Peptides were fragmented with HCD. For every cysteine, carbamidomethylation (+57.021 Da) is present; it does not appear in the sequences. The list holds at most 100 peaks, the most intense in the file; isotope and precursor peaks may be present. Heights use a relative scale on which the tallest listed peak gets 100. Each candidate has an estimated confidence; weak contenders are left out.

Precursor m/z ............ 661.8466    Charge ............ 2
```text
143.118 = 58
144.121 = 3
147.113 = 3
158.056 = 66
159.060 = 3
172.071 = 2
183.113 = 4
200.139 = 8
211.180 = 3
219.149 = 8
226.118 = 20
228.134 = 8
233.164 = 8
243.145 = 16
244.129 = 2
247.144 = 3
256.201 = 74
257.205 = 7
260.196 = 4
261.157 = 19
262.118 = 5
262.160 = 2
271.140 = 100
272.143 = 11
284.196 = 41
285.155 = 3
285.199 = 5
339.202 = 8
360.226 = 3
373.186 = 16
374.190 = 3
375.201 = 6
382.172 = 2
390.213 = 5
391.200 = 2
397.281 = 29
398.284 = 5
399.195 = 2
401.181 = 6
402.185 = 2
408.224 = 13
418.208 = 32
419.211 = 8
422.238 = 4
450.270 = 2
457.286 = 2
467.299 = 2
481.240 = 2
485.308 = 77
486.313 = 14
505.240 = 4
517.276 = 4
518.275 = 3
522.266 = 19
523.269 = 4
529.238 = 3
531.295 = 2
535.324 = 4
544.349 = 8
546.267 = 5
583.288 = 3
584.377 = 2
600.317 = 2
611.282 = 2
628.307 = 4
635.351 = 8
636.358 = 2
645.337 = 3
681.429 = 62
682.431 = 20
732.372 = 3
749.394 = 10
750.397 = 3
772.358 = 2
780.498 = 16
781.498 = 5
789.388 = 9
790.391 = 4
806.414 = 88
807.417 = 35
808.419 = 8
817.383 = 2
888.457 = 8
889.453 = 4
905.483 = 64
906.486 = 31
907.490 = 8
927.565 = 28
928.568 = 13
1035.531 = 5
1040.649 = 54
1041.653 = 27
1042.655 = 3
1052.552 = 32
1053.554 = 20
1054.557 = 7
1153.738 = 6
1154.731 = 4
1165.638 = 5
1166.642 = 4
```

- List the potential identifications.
  1) (carb)-NLFVGNLNFNK (very high, 99%)

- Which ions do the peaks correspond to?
  147.113 is y1, 261.157 is y2, 408.224 is y3, 522.266 is y4, 635.351 is y5, 749.394 is y6, 375.201 is y6^2, 806.414 is y7, 905.483 is y8, 1052.552 is y9, 1165.638 is y10, 158.056 is b1, 271.140 is b2, 418.208 is b3, 517.276 is b4, 244.129 is y2-NH3, 391.200 is y3-NH3, 505.240 is y4-NH3, 732.372 is y6-NH3, 789.388 is y7-NH3, 888.457 is y8-NH3, 1035.531 is y9-NH3, 401.181 is b3-NH3, 243.145 is a2, 390.213 is a3, 172.071 is internal GN, 200.139 is internal NL-CO, 219.149 is internal FV-CO, 228.134 is internal NL, 247.144 is internal FV, 262.118 is internal NF, 285.155 is internal GNL, 360.226 is internal LFV, 159.060 is b1+i, 262.160 is y2+i, 272.143 is b2+i, 402.185 is b3-NH3+i, 419.211 is b3+i, 523.269 is y4+i, 636.358 is y5+i, 750.397 is y6+i, 790.391 is y7-NH3+i, 807.417 is y7+i, 808.419 is y7+2i, 889.453 is y8-NH3+i, 906.486 is y8+i, 907.490 is y8+2i, 1053.554 is y9+i, 1054.557 is y9+2i, 1166.642 is y10+i

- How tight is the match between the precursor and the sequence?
  The error is +0.6 ppm, given a calculated m/z of 661.8462.

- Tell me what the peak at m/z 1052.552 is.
  The ion y9 gives the peak at m/z 1052.552; it corresponds to the last 9 residues (FVGNLNFNK), charge 1+.

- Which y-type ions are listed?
  y1, y2, y3, y4, y5, y6, y7, y8, y9 and y10.

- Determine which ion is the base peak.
  The m/z 271.140 peak is b2, meaning the first 2 residues (NL), charge 1+.